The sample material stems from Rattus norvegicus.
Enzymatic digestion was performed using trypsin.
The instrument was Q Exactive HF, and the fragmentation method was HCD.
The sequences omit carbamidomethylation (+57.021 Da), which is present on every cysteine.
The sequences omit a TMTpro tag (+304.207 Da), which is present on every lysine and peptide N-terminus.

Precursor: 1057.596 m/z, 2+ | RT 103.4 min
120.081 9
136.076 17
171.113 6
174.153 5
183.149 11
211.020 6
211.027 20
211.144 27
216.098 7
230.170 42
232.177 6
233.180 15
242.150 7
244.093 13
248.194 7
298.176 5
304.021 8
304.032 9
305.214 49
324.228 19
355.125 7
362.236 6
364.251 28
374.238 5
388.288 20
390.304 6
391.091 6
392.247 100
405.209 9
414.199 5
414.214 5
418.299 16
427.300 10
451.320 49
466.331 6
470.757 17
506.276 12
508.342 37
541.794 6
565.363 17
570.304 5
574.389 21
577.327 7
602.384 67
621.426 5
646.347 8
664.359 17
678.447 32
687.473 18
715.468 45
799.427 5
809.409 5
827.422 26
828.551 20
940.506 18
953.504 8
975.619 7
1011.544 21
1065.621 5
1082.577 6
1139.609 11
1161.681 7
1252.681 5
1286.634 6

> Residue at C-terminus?
K = lysine.

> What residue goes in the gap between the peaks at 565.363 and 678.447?
Spacing 113.084 -> leucine or isoleucine (L/I), residue mass 113.084.

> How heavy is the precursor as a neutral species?
Taking the proton mass 1.00728 off the m/z and then multiplying by 2 gives 2113.177 Da.

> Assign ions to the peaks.
451.32: y1; 565.36: y2; 678.45: y3; 953.50: y5; 1286.63: y8; 392.25: b1; 602.38: b3; 715.47: b4; 828.55: b5; 975.62: b6; 1161.68: b8; 364.25: a1; 574.39: a3; 687.47: a4; 183.15: internal PL-CO; 211.14: internal PL; 324.23: internal PLI; 391.09: internal DCD; 120.08: imm. F; 305.21: cleaved tag

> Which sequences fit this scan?
* SPLIIFADCDLNK	99%

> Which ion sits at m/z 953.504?
The annotation at m/z 953.504 is y5, which stands for the last 5 residues (CDLNK), charge 1+.

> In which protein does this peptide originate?
Cytosolic 10-formyltetrahydrofolate dehydrogenase (Aldh1l1, P28037), residues 678 to 690 (not unique: other genes encoding it, 1).

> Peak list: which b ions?
b1, b3, b4, b5, b6 and b8.